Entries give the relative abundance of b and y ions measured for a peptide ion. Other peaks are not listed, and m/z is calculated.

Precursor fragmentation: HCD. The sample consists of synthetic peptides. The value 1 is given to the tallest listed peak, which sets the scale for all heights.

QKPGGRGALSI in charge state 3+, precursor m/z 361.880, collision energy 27
  (132.102, 1.00) y1
  (219.134, 0.41) y2
  (257.161, 0.03) b2
  (341.193, 0.01) b7^2
  (376.712, 0.10) b8^2
  (414.240, 0.02) y9^2
  (433.254, 0.14) b9^2
  (468.257, 0.51) b5
  (476.770, 0.12) b10^2
  (730.421, 0.02) y8
  (752.416, 0.03) b8
  (827.473, 0.05) y9
  (865.500, 0.02) b9

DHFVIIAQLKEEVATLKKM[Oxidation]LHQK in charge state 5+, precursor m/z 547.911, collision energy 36
  (147.113, 0.14) y1
  (253.093, 0.52) b2
  (275.171, 0.10) y2
  (347.879, 0.01) y8^3
  (363.203, 0.02) b6^2
  (381.562, 0.05) y9^3
  (398.721, 0.03) b7^2
  (400.162, 0.61) b3
  (400.726, 0.03) y6^2
  (405.241, 0.05) y10^3
  (412.230, 0.06) y3
  (438.264, 0.01) y11^3
  (464.773, 0.11) y7^2
  (481.278, 0.01) y12^3
  (499.230, 1.00) b4
  (508.280, 0.01) b13^3
  (519.293, 0.02) b9^2
  (521.315, 0.14) y8^2
  (524.292, 0.01) y13^3
  (525.314, 0.04) y4
  (566.991, 0.07) y14^3
  (571.839, 0.31) y9^2
  (583.340, 0.03) b10^2
  (604.685, 0.13) y15^3
  (607.358, 0.34) y10^2
  (612.314, 0.82) b5
  (647.371, 0.10) y16^3
  (647.861, 0.06) b11^2
  (656.892, 0.06) y11^2
  (671.050, 0.70) y17^3
  (708.745, 0.21) y18^3
  (712.383, 0.18) b12^2
  (721.413, 0.07) y12^2
  (725.398, 0.16) b6
  (746.440, 0.06) y19^3
  (761.917, 0.02) b13^2
  (785.935, 0.16) y13^2
  (796.435, 0.05) b7
  (797.435, 0.02) b14^2
  (800.445, 0.11) y6
  (849.982, 0.13) y14^2
  (906.524, 0.08) y15^2
  (924.494, 0.03) b8
  (928.540, 0.04) y7
  (970.554, 0.02) y16^2
  (1006.072, 0.01) y17^2
  (1037.578, 0.03) b9

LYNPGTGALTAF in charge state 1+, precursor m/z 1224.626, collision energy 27
  (237.123, 0.01) y2
  (277.155, 0.02) b2
  (338.171, 0.01) y3
  (391.198, 0.06) b3
  (451.255, 0.01) y4
  (488.250, 0.01) b4
  (545.272, 0.02) b5
  (646.320, 0.07) b6
  (680.361, 0.03) y7
  (703.341, 0.05) b7
  (737.383, 0.01) y8
  (774.378, 0.22) b8
  (834.436, 1.00) y9
  (887.462, 0.17) b9
  (948.479, 0.11) y10
  (988.510, 0.10) b10
  (1059.547, 0.12) b11

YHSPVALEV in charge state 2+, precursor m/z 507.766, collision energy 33
  (118.086, 0.63) y1
  (247.129, 0.13) y2
  (301.130, 0.73) b2
  (328.164, 0.05) b6^2
  (388.162, 0.71) b3
  (584.283, 0.28) b5
  (655.320, 1.00) b6
  (768.404, 0.50) b7
  (897.446, 0.21) b8

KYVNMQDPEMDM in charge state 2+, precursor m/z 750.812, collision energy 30
  (150.058, 0.37) y1
  (265.085, 0.80) y2
  (292.166, 0.05) b2
  (391.234, 0.20) b3
  (396.126, 0.22) y3
  (488.731, 0.06) b8^2
  (505.277, 0.10) b4
  (622.221, 0.41) y5
  (636.317, 0.17) b5
  (737.248, 0.08) y6
  (764.376, 0.20) b6
  (879.403, 1.00) b7
  (1105.498, 0.59) b9
  (1236.539, 0.21) b10
  (1351.566, 0.05) b11

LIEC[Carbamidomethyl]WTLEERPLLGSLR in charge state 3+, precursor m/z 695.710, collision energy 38
  (175.119, 0.56) y1
  (227.175, 0.50) b2
  (356.218, 0.27) b3
  (456.293, 0.15) y8^2
  (520.814, 0.23) y9^2
  (641.878, 0.23) y11^2
  (692.401, 0.43) y12^2
  (755.477, 0.18) y7
  (785.441, 0.40) y13^2
  (865.456, 0.53) y14^2
  (929.978, 1.00) y15^2
  (986.520, 0.16) y16^2

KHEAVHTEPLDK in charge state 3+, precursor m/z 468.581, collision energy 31
  (147.113, 0.47) y1
  (262.140, 0.36) y2
  (266.161, 0.10) b2
  (351.687, 0.23) y6^2
  (351.688, 0.23) b6^2
  (375.224, 0.03) y3
  (402.212, 0.04) b7^2
  (420.217, 0.43) y7^2
  (466.733, 0.13) b8^2
  (472.277, 0.85) y4
  (505.269, 0.08) y9^2
  (515.259, 0.09) b9^2
  (569.791, 0.32) y10^2
  (571.801, 0.09) b10^2
  (601.319, 0.11) y5
  (629.315, 0.49) b11^2
  (638.320, 1.00) y11^2
  (702.367, 0.54) y6
  (702.368, 0.54) b6
  (839.426, 0.19) y7
  (932.458, 0.07) b8
  (938.494, 0.05) y8
  (1009.531, 0.16) y9
  (1138.574, 0.04) y10

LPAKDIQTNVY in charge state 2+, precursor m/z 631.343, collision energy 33
  (182.081, 0.73) y1
  (211.144, 0.30) b2
  (281.150, 0.49) y2
  (282.181, 0.11) b3
  (383.727, 0.08) b7^2
  (395.193, 0.08) y3
  (410.276, 0.12) b4
  (434.250, 0.13) b8^2
  (491.272, 0.25) b9^2
  (525.303, 0.47) b5
  (540.806, 0.14) b10^2
  (574.801, 0.04) y10^2
  (638.387, 0.32) b6
  (737.383, 0.09) y6
  (766.446, 0.50) b7
  (867.493, 0.39) b8
  (980.505, 0.04) y8
  (981.536, 1.00) b9
  (1051.542, 0.06) y9
  (1080.605, 0.11) b10
  (1148.595, 0.08) y10

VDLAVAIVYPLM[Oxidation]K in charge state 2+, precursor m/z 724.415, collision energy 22
  (147.113, 0.06) y1
  (215.103, 0.05) b2
  (294.148, 0.04) y2
  (328.187, 0.18) b3
  (399.224, 0.56) b4
  (407.232, 0.02) y3
  (498.292, 0.43) b5
  (504.285, 0.74) y4
  (525.307, 0.01) y9^2
  (560.825, 0.01) y10^2
  (569.329, 0.39) b6
  (617.367, 0.04) y11^2
  (667.348, 0.63) y5
  (682.413, 0.43) b7
  (766.417, 0.67) y6
  (781.482, 0.28) b8
  (879.501, 0.57) y7
  (944.545, 0.21) b9
  (950.538, 1.00) y8
  (1049.606, 0.35) y9
  (1120.643, 0.13) y10
  (1154.682, 0.01) b11
  (1233.728, 0.02) y11
  (1301.717, 0.03) b12

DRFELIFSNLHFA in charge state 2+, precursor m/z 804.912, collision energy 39
  (237.123, 0.19) y2
  (272.135, 0.10) b2
  (374.182, 0.47) y3
  (387.711, 0.04) b6^2
  (419.204, 0.03) b3
  (461.245, 0.06) b7^2
  (487.266, 0.02) y4
  (504.761, 0.03) b8^2
  (548.246, 0.23) b4
  (601.309, 0.01) y5
  (618.325, 0.06) b10^2
  (661.330, 0.34) b5
  (686.854, 0.04) b11^2
  (688.341, 0.01) y6
  (774.414, 0.59) b6
  (835.410, 0.03) y7
  (921.483, 0.18) b7
  (1008.515, 0.20) b8
  (1061.578, 0.01) y9
  (1122.558, 1.00) b9
  (1190.620, 0.05) y10
  (1235.642, 0.33) b10
  (1372.701, 0.01) b11